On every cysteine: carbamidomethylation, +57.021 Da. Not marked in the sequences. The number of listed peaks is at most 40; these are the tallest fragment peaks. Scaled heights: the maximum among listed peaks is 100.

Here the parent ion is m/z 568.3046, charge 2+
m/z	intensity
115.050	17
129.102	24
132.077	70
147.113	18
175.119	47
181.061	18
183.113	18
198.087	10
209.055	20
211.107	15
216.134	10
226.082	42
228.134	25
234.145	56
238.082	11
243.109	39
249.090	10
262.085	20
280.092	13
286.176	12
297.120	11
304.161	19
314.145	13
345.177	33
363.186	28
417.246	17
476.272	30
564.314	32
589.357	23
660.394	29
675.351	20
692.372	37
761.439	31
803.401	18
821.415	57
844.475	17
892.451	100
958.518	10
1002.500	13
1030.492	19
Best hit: INM[Oxidation]TALIESK (prob. 99%)
Modifications: oxidation on M3 | Molecular formula: C48H86N12O17S | Error: -0.7 ppm | Matched intensity: 34% | Measured neutral mass: 1134.595 Da | Residues the ladder does not order: I1-N2
Labelled peaks:
| m/z | ion |
|---|---|
| 147.113 | y1 |
| 234.145 | y2 |
| 363.186 | y3 |
| 476.272 | y4 |
| 589.357 | y5 |
| 660.394 | y6 |
| 761.439 | y7 |
| 228.134 | b2 |
| 129.102 | y1-H2O |
| 216.134 | y2-H2O |
| 345.177 | y3-H2O |
| 286.176 | y5-H2O++ |
| 844.475 | y8-CH4SO |
| 958.518 | y9-CH4SO |
| 211.107 | b2-NH3 |

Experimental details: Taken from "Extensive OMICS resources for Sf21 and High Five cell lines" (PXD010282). Species listed for the study: Spodoptera frugiperda and Trichoplusia ni. Recorded for this sample: strain: Sf21; material: cells; extract: tryptic peptides, high pH reversed-phase prefractionated; method: MaxQuant Andromeda peak list, HCD FTMS. Digestion was done with trypsin. Charge deconvolution was applied to those fragments whose charge was readable.